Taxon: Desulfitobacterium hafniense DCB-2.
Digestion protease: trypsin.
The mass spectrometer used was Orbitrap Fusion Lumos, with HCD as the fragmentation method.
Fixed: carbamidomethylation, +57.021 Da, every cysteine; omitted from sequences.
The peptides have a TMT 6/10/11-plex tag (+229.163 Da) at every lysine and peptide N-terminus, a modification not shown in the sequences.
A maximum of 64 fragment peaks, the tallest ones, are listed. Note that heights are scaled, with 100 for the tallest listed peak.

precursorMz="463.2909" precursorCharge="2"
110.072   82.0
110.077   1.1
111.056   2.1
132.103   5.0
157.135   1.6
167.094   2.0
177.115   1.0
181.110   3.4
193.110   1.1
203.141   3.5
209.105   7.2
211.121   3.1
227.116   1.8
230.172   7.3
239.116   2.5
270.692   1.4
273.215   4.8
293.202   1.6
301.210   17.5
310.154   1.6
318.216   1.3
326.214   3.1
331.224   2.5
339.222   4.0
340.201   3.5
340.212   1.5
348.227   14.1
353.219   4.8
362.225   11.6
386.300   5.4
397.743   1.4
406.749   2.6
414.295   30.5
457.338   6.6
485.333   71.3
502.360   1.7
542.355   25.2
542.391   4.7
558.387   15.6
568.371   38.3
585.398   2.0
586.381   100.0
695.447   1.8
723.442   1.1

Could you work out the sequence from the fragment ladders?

At charge 2+, a precursor m/z of 463.2909 gives a neutral mass of 924.567 Da.

y ions read from the C-terminal end; the starting point is water plus a proton (19.018):
y1 132.103: +113.085 = L/I
y2 203.141: +71.038 = A
y3 340.201: +137.060 = H
Remaining mass between the last y ion and MH+: 585.37 = a gap (residues unknown)

From the N-terminus, the b series, with one proton (1.007) as its origin:
b1 301.210: +300.203 = A with the terminal +229.16
b2 414.295: +113.085 = L/I
b3 485.333: +71.038 = A
b4 586.381: +101.048 = T
b5 723.442: +137.061 = H
Beyond the last b ion, up to the whole peptide (MH+, less water): 184.12 = tentatively A + L/I, order unknown

Result: ALATHAL, 924.560 Da (calculated). Note that the steps do not separate L from I.

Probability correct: 98%
Fragment assignments:
| m/z | ion |
|---|---|
| 110.072 | imm(H) |
| 132.103 | y1+ |
| 181.110 | int HA-CO |
| 203.141 | y2+ |
| 209.105 | int HA |
| 211.121 | int TH-CO |
| 230.172 | whole tag |
| 239.116 | int TH |
| 273.215 | a1+ |
| 301.210 | b1+ |
| 310.154 | int ATH |
| 340.201 | y3+ |
| 353.219 | b5-H2O++ |
| 362.225 | b5++ |
| 386.300 | a2+ |
| 397.743 | b6++ |
| 414.295 | b2+ |
| 457.338 | a3+ |
| 485.333 | b3+ |
| 558.387 | a4+ |
| 568.371 | b4-H2O+ |
| 586.381 | b4+ |
| 695.447 | a5+ |
| 723.442 | b5+ |